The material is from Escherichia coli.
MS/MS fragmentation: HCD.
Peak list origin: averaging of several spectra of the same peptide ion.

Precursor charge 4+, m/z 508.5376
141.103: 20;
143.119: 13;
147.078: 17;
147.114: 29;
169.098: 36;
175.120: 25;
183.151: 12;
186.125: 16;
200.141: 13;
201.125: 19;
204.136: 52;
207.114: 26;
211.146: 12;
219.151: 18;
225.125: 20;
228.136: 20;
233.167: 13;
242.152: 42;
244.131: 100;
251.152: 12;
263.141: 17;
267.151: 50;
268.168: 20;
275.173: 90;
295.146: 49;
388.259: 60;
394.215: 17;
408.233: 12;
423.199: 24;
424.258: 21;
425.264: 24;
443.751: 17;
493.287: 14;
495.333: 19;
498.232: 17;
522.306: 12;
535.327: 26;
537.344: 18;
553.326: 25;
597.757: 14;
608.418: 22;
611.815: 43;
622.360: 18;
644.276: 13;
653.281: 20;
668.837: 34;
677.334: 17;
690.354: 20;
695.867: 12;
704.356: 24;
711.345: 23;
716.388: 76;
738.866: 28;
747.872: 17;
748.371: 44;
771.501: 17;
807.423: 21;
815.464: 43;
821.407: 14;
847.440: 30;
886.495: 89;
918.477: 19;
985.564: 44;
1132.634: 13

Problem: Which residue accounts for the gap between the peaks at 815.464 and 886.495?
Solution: A gap of 71.031 fits alanine (A), residue mass 71.037.

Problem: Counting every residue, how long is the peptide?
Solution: It has 16 residues.

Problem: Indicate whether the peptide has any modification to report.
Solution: Nope.

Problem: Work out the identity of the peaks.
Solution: [(175.120, "y1 +R"), (425.264, "y3 +HL"), (553.326, "y4 +Q"), (716.388, "y5 +Y"), (815.464, "y6 +V"), (408.233, "y6 2+"), (886.495, "y7 +A"), (443.751, "y7 2+"), (985.564, "y8 +V"), (493.287, "y8 2+"), (1132.634, "y9 +F"), (695.867, "y11-NH3 2+"), (394.215, "int. FFV"), (423.199, "int. QFF")]

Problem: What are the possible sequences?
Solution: PERKIQFFVAVYQHLR - very high

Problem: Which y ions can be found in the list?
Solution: y1, y3, y4, y5, y6, y7, y8 and y9.

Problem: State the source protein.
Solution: Chromosome partition protein MukB (mukB, P22523), residues 1180 to 1195.

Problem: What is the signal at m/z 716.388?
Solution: What appears at m/z 716.388 is y5, namely the last 5 residues (YQHLR), charge 1+.